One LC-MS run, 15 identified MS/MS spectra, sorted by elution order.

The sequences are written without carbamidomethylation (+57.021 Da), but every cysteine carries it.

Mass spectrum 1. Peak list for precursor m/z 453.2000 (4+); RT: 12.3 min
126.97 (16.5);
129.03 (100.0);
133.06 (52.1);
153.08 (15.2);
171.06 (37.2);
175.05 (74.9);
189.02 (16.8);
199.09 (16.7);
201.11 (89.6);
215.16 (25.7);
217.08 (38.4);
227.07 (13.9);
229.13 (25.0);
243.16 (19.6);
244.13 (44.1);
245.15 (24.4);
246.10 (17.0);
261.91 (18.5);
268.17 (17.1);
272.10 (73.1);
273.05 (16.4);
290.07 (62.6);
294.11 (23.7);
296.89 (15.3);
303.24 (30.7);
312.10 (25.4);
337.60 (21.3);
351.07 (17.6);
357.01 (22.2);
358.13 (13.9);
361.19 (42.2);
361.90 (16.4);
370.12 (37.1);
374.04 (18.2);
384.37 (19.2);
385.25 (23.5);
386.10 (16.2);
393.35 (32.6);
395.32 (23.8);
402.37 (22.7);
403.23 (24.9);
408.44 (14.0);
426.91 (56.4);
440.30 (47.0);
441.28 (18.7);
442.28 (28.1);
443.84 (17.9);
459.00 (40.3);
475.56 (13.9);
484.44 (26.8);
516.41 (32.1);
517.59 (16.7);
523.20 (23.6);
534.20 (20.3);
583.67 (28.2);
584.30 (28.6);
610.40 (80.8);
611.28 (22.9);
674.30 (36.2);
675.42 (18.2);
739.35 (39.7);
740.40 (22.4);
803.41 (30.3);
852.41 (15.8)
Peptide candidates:
1) ECIGGCTDLESM(+15.99)HKR selected as M+1, probability 99%
Cleavages seen: 9 of 14
Annotation: 175.05 y1, 303.24 y2, 440.30 y3, 674.30 y5, 803.41 y6, 402.37 y6 2+, 459.00 y7 2+, 516.41 y8 2+, 290.07 b2, 403.23 b3, 272.10 b2-H2O, 441.28 y3 13C

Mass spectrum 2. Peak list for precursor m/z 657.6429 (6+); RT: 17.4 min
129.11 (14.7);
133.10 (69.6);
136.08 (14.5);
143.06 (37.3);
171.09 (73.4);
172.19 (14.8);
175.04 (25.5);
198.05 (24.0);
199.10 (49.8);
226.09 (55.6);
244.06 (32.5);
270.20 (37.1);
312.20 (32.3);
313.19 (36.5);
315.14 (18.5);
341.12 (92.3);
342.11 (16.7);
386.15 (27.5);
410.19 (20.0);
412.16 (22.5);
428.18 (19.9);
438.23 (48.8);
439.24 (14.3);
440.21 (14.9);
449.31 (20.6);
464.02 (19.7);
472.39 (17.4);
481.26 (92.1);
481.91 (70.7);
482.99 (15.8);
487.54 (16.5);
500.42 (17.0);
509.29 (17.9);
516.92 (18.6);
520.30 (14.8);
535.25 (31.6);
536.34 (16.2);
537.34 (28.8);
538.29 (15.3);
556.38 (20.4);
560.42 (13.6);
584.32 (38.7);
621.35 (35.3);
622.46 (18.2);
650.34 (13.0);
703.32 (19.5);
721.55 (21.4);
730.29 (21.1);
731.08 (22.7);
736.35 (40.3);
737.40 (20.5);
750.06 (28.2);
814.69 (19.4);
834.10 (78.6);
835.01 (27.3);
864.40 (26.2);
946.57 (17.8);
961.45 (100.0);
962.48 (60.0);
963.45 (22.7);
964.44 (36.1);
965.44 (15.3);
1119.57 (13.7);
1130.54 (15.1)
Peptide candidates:
1) VVAAAGDACPPQDVPSKDPGHQDPAPQDSAPQDTAHHR selected as M+1, probability 90%
Cleavages seen: 15 of 37; Protein: TBC1 domain family member 10A (TBC1D10A, A0A8D1QZX2)
Annotation: 175.04 y1, 312.20 y2, 449.31 y3, 520.30 y4, 621.35 y5, 736.35 y6, 864.40 y7, 961.45 y8, 481.26 y8 2+, 516.92 y9 2+, 1119.57 y10, 560.42 y10 2+, 199.10 b2, 270.20 b3, 341.12 b4, 412.16 b5, 584.32 b7, 171.09 a2, 622.46 y5 13C, 737.40 y6 13C, 962.48 y8 13C

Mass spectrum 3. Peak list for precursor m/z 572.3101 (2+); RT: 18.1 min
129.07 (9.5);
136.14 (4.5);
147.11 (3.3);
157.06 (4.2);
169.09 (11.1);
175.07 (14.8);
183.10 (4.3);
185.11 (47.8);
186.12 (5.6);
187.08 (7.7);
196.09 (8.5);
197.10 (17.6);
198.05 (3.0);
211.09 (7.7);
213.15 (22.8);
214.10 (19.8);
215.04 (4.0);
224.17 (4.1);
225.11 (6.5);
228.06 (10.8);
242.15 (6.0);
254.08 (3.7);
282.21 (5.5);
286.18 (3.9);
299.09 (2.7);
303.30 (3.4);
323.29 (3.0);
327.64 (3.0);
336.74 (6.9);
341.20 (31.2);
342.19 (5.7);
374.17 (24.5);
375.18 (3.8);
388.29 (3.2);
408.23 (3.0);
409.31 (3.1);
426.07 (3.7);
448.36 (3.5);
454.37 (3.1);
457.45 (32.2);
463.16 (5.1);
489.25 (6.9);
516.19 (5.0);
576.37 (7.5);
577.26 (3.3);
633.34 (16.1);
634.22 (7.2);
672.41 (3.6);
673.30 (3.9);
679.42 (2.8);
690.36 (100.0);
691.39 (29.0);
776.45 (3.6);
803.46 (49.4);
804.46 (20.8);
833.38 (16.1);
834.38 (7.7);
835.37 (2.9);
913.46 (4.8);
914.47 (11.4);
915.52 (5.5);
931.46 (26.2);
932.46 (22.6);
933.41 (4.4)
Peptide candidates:
1) LVQIGGSN(+0.98)AQR, probability 95%
Cleavages seen: 9 of 10
Annotation: 175.07 y1, 303.30 y2, 374.17 y3, 489.25 y4, 576.37 y5, 633.34 y6, 690.36 y7, 803.46 y8, 931.46 y9, 213.15 b2, 341.20 b3, 454.37 b4, 157.06 y1-H2O, 286.18 y2-NH3, 673.30 y7-NH3, 913.46 y9-H2O, 914.47 y9-NH3, 457.45 y9-H2O 2+, 196.09 b2-NH3, 323.29 b3-H2O, 185.11 a2, 375.18 y3 13C, 577.26 y5 13C, 634.22 y6 13C, 691.39 y7 13C, 804.46 y8 13C, 915.52 y9-NH3 13C

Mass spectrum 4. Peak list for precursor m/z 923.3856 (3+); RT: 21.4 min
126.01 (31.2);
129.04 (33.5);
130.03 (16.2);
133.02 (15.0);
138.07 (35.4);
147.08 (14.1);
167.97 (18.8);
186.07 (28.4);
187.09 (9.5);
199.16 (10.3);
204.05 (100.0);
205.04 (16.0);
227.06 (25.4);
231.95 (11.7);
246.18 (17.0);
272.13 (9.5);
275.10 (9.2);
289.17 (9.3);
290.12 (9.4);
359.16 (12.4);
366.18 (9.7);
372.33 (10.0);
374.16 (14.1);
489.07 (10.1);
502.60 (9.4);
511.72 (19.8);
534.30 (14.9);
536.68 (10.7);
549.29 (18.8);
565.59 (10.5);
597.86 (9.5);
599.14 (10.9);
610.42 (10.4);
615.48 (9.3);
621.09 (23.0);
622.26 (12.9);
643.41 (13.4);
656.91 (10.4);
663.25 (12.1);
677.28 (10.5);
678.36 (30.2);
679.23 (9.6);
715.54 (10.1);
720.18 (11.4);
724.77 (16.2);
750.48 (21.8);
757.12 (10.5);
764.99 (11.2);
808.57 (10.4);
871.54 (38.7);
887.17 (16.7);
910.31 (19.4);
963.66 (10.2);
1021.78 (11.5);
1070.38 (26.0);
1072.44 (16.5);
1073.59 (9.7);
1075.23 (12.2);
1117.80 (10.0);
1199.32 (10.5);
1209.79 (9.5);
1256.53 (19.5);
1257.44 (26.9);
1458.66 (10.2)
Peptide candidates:
1) KCM(+15.99)LKPEFTCAEGECCESCQVK selected as M+1, probability 99%
Cleavages seen: 12 of 21
Annotation: 147.08 y1, 246.18 y2, 374.16 y3, 534.30 y4, 750.48 y6, 910.31 y7, 1070.38 y8, 1199.32 y9, 1256.53 y10, 289.17 b2, 549.29 b4, 275.10 b4 2+, 677.28 b5, 1117.80 b18 2+, 129.04 y1-H2O, 272.13 b2-NH3

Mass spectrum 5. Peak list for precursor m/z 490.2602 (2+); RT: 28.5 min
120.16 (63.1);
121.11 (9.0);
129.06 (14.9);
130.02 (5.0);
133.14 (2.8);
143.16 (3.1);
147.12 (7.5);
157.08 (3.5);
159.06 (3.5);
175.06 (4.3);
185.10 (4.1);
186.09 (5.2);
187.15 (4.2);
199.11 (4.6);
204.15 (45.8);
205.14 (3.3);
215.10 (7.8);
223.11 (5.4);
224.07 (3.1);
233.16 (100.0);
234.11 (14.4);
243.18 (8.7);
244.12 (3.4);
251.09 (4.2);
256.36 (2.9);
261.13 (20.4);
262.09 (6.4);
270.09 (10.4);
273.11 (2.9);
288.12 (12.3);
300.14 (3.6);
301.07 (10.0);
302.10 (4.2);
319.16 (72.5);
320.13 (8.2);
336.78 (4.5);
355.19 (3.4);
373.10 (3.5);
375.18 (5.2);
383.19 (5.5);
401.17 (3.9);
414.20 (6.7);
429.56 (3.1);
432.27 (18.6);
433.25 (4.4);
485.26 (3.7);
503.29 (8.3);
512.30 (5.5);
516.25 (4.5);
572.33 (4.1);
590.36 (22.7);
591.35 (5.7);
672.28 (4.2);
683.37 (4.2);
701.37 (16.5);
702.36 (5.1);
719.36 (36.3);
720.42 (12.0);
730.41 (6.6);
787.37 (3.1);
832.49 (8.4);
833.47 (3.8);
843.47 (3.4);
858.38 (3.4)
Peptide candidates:
1) FLESALN(+0.98)GK, probability 99%
Cleavages seen: 8 of 8
Annotation: 147.12 y1, 204.15 y2, 319.16 y3, 432.27 y4, 503.29 y5, 590.36 y6, 719.36 y7, 832.49 y8, 261.13 b2, 129.06 y1-H2O, 186.09 y2-H2O, 301.07 y3-H2O, 414.20 y4-H2O, 485.26 y5-H2O, 572.33 y6-H2O, 701.37 y7-H2O, 243.18 b2-H2O, 233.16 a2, 433.25 y4 13C, 591.35 y6 13C, 720.42 y7 13C

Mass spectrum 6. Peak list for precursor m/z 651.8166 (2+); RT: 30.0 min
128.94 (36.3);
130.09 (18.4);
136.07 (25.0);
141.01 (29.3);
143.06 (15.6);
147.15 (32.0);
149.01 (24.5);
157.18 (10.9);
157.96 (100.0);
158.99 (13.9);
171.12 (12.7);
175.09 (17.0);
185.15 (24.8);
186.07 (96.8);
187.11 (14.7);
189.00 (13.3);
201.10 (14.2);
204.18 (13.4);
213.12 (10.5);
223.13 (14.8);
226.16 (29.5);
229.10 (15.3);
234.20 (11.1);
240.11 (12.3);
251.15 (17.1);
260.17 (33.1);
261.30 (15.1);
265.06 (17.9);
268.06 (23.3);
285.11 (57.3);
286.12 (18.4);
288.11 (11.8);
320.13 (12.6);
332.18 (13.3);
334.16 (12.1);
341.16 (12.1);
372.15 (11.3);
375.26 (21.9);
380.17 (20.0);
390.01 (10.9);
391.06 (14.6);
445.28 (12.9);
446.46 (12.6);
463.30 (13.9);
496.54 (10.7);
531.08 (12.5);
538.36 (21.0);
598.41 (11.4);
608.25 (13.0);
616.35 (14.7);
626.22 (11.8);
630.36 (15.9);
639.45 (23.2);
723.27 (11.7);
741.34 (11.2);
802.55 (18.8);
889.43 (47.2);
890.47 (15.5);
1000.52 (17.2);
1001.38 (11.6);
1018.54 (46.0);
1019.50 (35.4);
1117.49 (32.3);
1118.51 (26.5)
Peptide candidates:
1) NAVESYTYN(+0.98)IK, probability 98%
Cleavages seen: 9 of 10
Annotation: 147.15 y1, 260.17 y2, 375.26 y3, 538.36 y4, 639.45 y5, 802.55 y6, 889.43 y7, 445.28 y7 2+, 1018.54 y8, 1117.49 y9, 186.07 b2, 285.11 b3, 1000.52 y8-H2O, 268.06 b3-NH3, 136.07 imm(Y), 890.47 y7 13C, 1001.38 y8-H2O 13C, 1019.50 y8 13C, 1118.51 y9 13C

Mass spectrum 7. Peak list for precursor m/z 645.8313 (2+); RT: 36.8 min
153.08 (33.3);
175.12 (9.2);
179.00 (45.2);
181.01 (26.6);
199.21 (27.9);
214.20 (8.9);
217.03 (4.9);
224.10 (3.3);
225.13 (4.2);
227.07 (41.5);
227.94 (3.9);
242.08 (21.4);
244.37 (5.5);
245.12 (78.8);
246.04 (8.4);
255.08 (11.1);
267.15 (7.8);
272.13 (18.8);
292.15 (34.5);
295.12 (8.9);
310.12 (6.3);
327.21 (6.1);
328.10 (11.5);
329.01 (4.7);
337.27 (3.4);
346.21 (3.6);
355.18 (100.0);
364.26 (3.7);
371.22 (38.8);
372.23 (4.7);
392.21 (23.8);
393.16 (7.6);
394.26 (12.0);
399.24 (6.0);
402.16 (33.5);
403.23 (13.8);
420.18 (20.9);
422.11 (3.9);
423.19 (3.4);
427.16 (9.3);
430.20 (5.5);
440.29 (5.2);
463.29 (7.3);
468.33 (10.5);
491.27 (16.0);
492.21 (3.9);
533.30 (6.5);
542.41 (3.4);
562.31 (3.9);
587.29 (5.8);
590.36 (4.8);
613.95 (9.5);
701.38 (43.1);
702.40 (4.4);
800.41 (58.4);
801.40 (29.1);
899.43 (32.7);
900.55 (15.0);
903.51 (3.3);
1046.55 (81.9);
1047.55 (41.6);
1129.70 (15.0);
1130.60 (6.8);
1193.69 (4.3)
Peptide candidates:
1) PM(+15.99)FVVNTN(+0.98)VPR, probability 95%
Cleavages seen: 9 of 10
Annotation: 175.12 y1, 272.13 y2, 371.22 y3, 587.29 y5, 701.38 y6, 800.41 y7, 899.43 y8, 1046.55 y9, 1193.69 y10, 245.12 b2, 392.21 b3, 491.27 b4, 590.36 b5, 255.08 y2-NH3, 468.33 y4-H2O, 227.07 b2-H2O, 903.51 b8-NH3, 217.03 a2, 364.26 a3, 463.29 a4, 562.31 a5, 372.23 y3 13C, 393.16 b3 13C, 492.21 b4 13C, 702.40 y6 13C, 801.40 y7 13C, 900.55 y8 13C, 1047.55 y9 13C

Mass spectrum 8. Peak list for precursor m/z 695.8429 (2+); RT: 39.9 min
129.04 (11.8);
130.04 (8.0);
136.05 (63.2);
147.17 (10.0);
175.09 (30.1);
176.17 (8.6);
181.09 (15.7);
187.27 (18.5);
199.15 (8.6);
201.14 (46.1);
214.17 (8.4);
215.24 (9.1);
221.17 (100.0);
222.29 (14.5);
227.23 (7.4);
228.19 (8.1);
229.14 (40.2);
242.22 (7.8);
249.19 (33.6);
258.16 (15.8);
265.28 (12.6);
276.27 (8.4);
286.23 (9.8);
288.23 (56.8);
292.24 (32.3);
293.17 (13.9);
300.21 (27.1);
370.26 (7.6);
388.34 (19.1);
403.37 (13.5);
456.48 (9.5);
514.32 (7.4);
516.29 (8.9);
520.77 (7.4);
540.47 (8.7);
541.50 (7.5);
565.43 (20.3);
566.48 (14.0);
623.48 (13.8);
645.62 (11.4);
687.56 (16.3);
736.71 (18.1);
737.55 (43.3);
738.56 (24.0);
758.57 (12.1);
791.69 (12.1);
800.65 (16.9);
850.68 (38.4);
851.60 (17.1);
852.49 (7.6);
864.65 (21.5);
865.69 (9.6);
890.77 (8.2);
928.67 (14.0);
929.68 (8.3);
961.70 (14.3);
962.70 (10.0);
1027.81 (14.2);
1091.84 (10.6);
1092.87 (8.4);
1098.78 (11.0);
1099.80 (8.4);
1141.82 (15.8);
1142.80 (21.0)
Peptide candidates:
1) DIAYQLM(+15.99)HN(+0.98)IR, probability 99%
Cleavages seen: 8 of 10
Annotation: 175.09 y1, 288.23 y2, 403.37 y3, 540.47 y4, 800.65 y6, 928.67 y7, 229.14 b2, 300.21 b3, 201.14 a2, 136.05 imm(Y), 929.68 y7 13C

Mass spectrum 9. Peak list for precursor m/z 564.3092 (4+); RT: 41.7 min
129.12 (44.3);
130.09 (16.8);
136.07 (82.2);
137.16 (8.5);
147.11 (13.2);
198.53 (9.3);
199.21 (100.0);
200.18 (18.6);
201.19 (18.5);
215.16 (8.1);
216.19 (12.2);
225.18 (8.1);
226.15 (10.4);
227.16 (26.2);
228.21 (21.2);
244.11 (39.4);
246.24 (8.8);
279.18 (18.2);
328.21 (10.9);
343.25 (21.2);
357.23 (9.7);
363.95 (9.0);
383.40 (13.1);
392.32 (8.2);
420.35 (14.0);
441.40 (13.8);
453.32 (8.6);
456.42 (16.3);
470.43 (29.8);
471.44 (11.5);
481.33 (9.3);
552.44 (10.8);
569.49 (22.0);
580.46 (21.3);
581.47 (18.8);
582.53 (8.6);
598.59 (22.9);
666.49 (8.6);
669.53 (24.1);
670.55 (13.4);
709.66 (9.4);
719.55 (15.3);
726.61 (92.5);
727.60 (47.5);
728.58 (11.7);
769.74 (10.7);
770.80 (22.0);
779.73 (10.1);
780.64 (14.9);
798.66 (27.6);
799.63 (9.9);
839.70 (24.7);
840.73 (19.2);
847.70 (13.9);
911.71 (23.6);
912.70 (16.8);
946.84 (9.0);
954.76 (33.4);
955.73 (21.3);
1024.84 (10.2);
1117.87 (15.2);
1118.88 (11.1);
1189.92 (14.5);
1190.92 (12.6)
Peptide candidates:
1) IINEVKPTEIYN(+0.98)LGAQSHVK, probability 85%
2) IIN(+0.98)EVKPTEIYNLGAQSHVK, probability 10%
The fragments leave the site open.
Cleavages seen: 11 of 19
Annotation for the first candidate: 147.11 y1, 246.24 y2, 383.40 y3, 598.59 y5, 669.53 y6, 726.61 y7, 363.95 y7 2+, 839.70 y8, 420.35 y8 2+, 954.76 y9, 1117.87 y10, 779.73 y14 2+, 1024.84 b9, 129.12 y1-H2O, 580.46 y5-H2O, 552.44 b5-NH3, 199.21 a2, 453.32 b4-NH3 or y4-NH3, 470.43 y4 or b4, 569.49 b5 or b10 2+, 136.07 imm(Y), 670.55 y6 13C, 727.60 y7 13C, 955.73 y9 13C, 1118.88 y10 13C

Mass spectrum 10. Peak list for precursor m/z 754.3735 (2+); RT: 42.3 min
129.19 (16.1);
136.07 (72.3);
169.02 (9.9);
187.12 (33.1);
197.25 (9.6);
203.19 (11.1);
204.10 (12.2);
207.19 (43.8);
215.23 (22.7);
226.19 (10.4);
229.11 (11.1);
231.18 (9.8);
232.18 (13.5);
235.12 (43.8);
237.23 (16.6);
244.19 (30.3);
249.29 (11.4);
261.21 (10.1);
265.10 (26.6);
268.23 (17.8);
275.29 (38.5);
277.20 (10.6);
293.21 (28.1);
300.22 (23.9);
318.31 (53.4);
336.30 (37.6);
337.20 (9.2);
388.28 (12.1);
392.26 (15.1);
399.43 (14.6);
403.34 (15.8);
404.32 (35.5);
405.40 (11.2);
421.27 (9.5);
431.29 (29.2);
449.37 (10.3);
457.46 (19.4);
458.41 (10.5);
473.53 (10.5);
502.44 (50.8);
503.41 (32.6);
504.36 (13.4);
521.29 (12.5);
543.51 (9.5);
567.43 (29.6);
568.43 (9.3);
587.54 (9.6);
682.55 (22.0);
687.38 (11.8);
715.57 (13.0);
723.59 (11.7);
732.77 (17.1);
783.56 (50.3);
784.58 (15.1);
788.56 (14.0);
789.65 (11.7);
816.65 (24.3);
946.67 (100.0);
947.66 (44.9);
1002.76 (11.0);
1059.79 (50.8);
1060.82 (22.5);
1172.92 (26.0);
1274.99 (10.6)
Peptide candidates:
1) YATLIYTN(+0.98)YEAGK, probability 95%
Cleavages seen: 10 of 12
Annotation: 204.10 y2, 275.29 y3, 404.32 y4, 567.43 y5, 682.55 y6, 783.56 y7, 392.26 y7 2+, 946.67 y8, 1059.79 y9, 1172.92 y10, 235.12 b2, 336.30 b3, 449.37 b4, 129.19 y1-H2O, 318.31 b3-H2O, 431.29 b4-H2O, 207.19 a2, 421.27 a4, 405.40 y4 13C, 568.43 y5 13C, 784.58 y7 13C, 947.66 y8 13C, 1060.82 y9 13C

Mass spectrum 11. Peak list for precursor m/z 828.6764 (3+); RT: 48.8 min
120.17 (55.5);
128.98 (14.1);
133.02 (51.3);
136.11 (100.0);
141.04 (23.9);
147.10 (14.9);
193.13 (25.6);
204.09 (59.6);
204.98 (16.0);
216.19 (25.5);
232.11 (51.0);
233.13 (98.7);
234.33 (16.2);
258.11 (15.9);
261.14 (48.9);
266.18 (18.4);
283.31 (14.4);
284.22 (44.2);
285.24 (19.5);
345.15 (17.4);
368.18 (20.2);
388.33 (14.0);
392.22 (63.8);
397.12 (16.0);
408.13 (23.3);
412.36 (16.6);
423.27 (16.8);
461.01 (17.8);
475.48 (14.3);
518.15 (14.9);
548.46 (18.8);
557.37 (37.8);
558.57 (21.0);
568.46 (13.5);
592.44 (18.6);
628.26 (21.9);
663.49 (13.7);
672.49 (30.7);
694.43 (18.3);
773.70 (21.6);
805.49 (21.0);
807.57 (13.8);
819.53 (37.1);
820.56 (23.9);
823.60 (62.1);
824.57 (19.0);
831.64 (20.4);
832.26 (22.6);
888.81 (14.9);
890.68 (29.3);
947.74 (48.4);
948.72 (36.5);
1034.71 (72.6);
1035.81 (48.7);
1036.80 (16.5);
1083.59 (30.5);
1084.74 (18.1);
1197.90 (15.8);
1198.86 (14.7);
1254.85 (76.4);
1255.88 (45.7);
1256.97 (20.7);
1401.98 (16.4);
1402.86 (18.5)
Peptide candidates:
1) CACSSQEPYFGYSGAFN(+0.98)CLHK, probability 99%
Cleavages seen: 15 of 20
Annotation: 147.10 y1, 284.22 y2, 557.37 y4, 672.49 y5, 819.53 y6, 890.68 y7, 947.74 y8, 1034.71 y9, 518.15 y9 2+, 1197.90 y10, 1254.85 y11, 628.26 y11 2+, 1401.98 y12, 831.64 y14 2+, 232.11 b2, 392.22 b3, 694.43 b6, 1083.59 b9, 548.46 b5-H2O, 805.49 b7-H2O, 204.09 a2, 120.17 imm(F), 136.11 imm(Y), 820.56 y6 13C, 948.72 y8 13C, 1035.81 y9 13C, 1084.74 b9 13C, 1198.86 y10 13C, 1255.88 y11 13C

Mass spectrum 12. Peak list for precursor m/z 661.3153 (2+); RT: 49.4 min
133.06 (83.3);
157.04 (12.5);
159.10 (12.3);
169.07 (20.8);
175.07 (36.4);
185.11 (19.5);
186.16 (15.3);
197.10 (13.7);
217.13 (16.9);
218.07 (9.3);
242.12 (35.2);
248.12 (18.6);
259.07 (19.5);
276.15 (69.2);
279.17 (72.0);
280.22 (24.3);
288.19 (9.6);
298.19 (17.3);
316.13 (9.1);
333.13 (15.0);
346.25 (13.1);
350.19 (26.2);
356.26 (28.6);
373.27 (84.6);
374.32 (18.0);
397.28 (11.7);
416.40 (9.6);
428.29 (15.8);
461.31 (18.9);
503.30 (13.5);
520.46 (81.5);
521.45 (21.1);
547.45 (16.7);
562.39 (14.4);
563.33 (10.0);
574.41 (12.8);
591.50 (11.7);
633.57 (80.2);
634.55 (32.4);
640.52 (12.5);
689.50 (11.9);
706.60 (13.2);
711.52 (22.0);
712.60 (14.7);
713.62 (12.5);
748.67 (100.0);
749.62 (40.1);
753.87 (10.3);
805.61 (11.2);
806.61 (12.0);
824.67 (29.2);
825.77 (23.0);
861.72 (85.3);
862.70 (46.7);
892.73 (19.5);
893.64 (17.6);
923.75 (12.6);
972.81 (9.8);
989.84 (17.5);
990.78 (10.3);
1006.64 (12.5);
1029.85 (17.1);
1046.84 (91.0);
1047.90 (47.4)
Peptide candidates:
1) N(+0.98)CGQLDIFPTR, probability 95%
Cleavages seen: 8 of 10; Protein: Mucin 1 (Muc1, A0A8B6PI35)
Annotation: 175.07 y1, 373.27 y3, 520.46 y4, 633.57 y5, 748.67 y6, 861.72 y7, 989.84 y8, 1046.84 y9, 333.13 b3, 461.31 b4, 574.41 b5, 689.50 b6, 259.07 b2-NH3, 316.13 b3-NH3, 248.12 a2, 276.15 b2 or y2, 374.32 y3 13C, 521.45 y4 13C, 634.55 y5 13C, 749.62 y6 13C, 862.70 y7 13C, 990.78 y8 13C, 1047.90 y9 13C

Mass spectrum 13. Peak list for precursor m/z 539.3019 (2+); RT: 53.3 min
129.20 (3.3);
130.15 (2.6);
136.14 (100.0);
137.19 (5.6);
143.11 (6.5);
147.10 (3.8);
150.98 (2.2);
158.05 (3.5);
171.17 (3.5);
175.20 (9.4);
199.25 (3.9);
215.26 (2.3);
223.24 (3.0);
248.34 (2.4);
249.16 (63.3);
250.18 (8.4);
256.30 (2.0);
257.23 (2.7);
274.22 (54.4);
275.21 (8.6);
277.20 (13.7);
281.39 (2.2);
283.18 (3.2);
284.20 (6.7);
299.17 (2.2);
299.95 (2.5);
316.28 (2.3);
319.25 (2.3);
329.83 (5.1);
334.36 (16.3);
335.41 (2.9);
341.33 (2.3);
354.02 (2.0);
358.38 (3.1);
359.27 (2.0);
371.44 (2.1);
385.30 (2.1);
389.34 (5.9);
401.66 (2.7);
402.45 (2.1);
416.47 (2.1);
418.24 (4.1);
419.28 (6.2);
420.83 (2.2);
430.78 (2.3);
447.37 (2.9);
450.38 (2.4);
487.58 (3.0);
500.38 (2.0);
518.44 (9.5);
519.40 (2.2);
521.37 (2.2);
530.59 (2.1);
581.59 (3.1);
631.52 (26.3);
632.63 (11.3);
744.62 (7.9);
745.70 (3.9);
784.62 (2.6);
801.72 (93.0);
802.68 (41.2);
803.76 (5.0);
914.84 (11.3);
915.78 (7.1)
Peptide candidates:
1) YLGLLEN(+0.98)VR, probability 99%
Cleavages seen: 8 of 8; Protein: Unconventional myosin-Id (MYO1D, A0A0B8RTG1)
Annotation: 175.20 y1, 274.22 y2, 389.34 y3, 518.44 y4, 631.52 y5, 744.62 y6, 801.72 y7, 914.84 y8, 277.20 b2, 334.36 b3, 447.37 b4, 256.30 y2-H2O, 371.44 y3-H2O, 500.38 y4-H2O, 784.62 y7-NH3, 249.16 a2, 519.40 y4 13C, 632.63 y5 13C, 745.70 y6 13C, 802.68 y7 13C, 915.78 y8 13C

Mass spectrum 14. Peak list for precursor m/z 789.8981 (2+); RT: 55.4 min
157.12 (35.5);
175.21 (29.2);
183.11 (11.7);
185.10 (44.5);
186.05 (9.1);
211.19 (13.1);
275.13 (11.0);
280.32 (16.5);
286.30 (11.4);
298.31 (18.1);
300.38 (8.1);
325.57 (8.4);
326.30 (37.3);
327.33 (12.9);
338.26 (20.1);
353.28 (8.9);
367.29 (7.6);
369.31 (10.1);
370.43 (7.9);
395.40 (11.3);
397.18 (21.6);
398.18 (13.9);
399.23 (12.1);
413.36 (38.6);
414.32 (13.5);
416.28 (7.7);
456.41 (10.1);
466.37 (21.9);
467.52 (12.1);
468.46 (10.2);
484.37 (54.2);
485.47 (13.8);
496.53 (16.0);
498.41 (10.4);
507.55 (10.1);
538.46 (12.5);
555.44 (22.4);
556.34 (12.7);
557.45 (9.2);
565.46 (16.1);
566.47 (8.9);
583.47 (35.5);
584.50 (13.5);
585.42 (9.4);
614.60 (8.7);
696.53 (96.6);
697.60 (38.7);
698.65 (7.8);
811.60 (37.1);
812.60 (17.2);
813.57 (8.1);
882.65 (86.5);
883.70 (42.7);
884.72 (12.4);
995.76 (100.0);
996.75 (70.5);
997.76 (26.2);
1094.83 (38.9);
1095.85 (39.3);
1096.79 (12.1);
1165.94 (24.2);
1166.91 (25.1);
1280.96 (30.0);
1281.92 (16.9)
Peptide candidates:
1) SPLDAVIADGTAEYR selected as M+1, probability 99%
Cleavages seen: 9 of 14
Annotation: 175.21 y1, 338.26 y2, 538.46 y4, 811.60 y7, 995.76 y9, 498.41 y9 2+, 1094.83 y10, 1165.94 y11, 1280.96 y12, 185.10 b2, 298.31 b3, 413.36 b4, 484.37 b5, 583.47 b6, 280.32 b3-H2O, 395.40 b4-H2O, 466.37 b5-H2O, 565.46 b6-H2O, 157.12 a2, 456.41 a5, 555.44 a6, 696.53 y6 or b7, 882.65 y8 or b9, 414.32 b4 13C, 485.47 b5 13C, 584.50 b6 13C, 812.60 y7 13C, 996.75 y9 13C, 1281.92 y12 13C

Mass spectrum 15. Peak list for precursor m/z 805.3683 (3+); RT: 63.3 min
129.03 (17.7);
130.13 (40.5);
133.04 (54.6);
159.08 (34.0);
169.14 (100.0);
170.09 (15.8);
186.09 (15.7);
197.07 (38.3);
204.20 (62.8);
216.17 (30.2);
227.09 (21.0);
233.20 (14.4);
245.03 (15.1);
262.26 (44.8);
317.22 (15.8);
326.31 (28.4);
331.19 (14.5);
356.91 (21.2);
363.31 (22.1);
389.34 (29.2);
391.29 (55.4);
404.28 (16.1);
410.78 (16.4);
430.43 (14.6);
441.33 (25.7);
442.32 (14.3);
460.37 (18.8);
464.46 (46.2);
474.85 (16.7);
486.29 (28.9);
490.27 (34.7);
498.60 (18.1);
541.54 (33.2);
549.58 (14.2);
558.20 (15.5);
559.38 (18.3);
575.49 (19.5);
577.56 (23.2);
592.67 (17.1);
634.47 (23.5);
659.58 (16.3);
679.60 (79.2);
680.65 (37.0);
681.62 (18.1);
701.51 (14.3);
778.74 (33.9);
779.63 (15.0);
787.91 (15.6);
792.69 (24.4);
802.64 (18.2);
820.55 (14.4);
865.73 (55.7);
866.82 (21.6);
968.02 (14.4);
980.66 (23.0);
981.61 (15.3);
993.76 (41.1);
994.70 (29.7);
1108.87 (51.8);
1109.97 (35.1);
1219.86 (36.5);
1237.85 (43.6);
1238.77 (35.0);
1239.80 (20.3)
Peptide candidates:
1) TCEVSGWCPVEDGASVSQFLGK selected as M+1, probability 99%
Cleavages seen: 16 of 21
Annotation: 204.20 y2, 464.46 y4, 592.67 y5, 679.60 y6, 778.74 y7, 865.73 y8, 993.76 y10, 1108.87 y11, 1237.85 y12, 262.26 b2, 391.29 b3, 490.27 b4, 577.56 b5, 634.47 b6, 820.55 b7, 980.66 b8, 575.49 y5-NH3, 559.38 b5-H2O, 363.31 a3, 680.65 y6 13C, 779.63 y7 13C, 866.82 y8 13C, 981.61 b8 13C, 994.70 y10 13C, 1109.97 y11 13C, 1238.77 y12 13C

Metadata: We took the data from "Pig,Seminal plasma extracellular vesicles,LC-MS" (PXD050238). Sample source (organism): Sus scrofa domesticus. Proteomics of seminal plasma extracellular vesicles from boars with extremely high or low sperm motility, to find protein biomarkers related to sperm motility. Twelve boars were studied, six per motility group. Extracellular vesicles isolated from seminal plasma by differential ultracentrifugation and 0.22 µm filtration; lysed in 8 M urea, reduced, alkylated, trypsin-digested by FASP; C18 nano-LC with 12-step separation on Orbitrap Fusion, data-dependent MS/MS. Recorded for this sample: strain: Yorkshire; material: seminal plasma extracellular vesicles; extract: ultracentrifugation-isolated vesicles, urea lysis, FASP trypsin digest. The proteins had been digested by trypsin. Note that the data were acquired on Orbitrap Fusion with HCD fragmentation. Fragment masses are of low resolution, good to about 0.5 m/z.